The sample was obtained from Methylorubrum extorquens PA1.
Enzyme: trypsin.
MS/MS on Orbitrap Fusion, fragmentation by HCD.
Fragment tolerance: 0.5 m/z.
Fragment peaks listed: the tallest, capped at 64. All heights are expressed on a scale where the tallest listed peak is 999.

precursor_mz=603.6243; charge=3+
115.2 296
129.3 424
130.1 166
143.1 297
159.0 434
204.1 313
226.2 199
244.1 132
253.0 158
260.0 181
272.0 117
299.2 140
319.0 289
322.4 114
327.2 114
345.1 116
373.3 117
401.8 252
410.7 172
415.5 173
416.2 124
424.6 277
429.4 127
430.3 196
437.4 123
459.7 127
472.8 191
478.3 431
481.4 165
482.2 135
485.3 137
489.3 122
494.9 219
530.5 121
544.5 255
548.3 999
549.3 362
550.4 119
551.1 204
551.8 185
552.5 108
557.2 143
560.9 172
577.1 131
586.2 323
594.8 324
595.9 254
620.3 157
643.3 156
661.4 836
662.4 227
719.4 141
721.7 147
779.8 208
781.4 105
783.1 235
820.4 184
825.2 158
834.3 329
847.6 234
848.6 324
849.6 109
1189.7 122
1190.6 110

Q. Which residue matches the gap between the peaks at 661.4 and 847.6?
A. The separation is 186.2, consistent with tryptophan (W) at residue mass 186.1.

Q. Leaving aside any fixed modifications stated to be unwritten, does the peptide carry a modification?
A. No, there is none to report.

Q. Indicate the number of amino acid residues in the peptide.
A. 17 amino acid residues.

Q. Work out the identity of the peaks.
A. 204.1: y2, 548.3: y5, 661.4: y6, 847.6: y7, 1189.7: y11, 834.3: y15²⁺, 143.1: b2, 620.3: b6, 472.8: b10-H2O²⁺, 115.2: a2, 159.0: immonium W, 549.3: y5 isotope, 662.4: y6 isotope, 1190.6: y11 isotope

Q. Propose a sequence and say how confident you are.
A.
1. AAPQHDPSGTWLTQDGK [very high, 99%]

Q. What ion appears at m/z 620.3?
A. The ion observed at m/z 620.3 is b6. It represents the first 6 residues (AAPQHD), charge 1+.

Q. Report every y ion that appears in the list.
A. y2, y5, y6, y7, y11 and y15.